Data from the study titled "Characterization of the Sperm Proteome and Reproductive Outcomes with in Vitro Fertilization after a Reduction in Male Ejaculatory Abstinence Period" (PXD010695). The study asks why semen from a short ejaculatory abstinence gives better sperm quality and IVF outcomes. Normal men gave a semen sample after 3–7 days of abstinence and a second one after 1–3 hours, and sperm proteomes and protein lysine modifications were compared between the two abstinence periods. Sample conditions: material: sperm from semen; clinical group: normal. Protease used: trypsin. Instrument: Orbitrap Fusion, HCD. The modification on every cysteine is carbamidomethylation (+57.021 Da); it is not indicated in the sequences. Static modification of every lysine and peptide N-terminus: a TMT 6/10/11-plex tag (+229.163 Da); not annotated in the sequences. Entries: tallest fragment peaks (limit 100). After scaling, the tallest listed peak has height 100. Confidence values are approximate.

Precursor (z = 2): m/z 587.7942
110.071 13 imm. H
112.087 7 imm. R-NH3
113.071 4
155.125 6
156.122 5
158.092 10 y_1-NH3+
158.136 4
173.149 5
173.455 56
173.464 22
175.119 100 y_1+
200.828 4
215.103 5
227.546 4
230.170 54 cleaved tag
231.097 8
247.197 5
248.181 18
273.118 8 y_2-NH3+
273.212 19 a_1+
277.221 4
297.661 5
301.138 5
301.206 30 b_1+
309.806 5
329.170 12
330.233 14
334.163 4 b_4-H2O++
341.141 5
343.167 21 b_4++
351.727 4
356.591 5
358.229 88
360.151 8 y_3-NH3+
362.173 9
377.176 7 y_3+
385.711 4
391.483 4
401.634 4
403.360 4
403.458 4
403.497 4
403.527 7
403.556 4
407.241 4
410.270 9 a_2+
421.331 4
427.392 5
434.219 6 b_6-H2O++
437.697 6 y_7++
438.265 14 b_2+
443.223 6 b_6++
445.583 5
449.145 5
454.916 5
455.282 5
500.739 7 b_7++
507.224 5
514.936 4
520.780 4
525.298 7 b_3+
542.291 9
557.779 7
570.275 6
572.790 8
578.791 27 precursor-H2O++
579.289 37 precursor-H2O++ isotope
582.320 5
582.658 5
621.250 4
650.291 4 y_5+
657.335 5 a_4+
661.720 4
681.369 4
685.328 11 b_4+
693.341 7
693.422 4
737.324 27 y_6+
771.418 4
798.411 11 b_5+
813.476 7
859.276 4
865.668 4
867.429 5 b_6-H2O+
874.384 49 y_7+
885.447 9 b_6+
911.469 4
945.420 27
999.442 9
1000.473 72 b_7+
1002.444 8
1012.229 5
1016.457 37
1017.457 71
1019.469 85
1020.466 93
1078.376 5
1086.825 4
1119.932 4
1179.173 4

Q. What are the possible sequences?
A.
1) AHSCLSDR (prob. 0.99)

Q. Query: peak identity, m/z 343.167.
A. You are looking at b_4++ at m/z 343.167, which corresponds to the first 4 residues (AHSC), charge 2+.

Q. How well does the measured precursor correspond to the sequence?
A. Theoretical m/z = 587.7954, thus error = -2.1 ppm.

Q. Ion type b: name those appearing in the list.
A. b1, b2, b3, b4, b5, b6 and b7.

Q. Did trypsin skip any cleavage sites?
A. Missed cleavages: none.